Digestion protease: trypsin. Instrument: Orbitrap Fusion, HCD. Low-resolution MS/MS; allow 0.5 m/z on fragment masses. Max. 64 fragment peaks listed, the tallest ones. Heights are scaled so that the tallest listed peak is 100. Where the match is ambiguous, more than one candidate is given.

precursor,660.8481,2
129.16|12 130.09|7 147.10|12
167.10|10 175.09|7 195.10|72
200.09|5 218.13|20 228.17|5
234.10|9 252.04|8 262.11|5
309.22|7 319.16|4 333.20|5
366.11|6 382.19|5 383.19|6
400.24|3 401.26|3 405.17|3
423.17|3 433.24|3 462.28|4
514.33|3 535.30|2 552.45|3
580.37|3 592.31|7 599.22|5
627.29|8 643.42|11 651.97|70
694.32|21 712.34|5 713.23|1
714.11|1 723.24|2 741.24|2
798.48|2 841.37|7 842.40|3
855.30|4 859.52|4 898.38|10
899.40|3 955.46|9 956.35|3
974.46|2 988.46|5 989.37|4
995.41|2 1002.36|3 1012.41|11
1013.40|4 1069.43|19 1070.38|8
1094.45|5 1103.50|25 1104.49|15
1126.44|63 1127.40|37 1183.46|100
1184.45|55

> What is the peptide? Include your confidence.
IIRNTNFEDAK (confidence 0.99)

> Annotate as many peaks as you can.
129.16: y(1)-H2O | 147.10: y(1) | 200.09: y(2)-H2O | 218.13: y(2) | 333.20: y(3) | 366.11: b(3)-NH3 | 383.19: b(3) | 462.28: y(4) | 580.37: b(5)-H2O | 592.31: y(5)-NH3 | 651.97: parent-H2O(2+) | 694.32: b(6)-H2O | 712.34: b(6) | 713.23: b(6) 13C | 723.24: y(6) | 841.37: b(7)-H2O | 859.52: b(7) | 988.46: b(8) | 1094.45: y(9) | 1103.50: b(9) | 1104.49: b(9) 13C

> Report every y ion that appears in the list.
y1, y2, y3, y4, y6 and y9.

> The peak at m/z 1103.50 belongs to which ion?
The ion b(9) gives the peak at m/z 1103.50; it corresponds to the first 9 residues (IIRNTNFED), charge 1+.

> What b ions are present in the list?
b3, b6, b7, b8 and b9.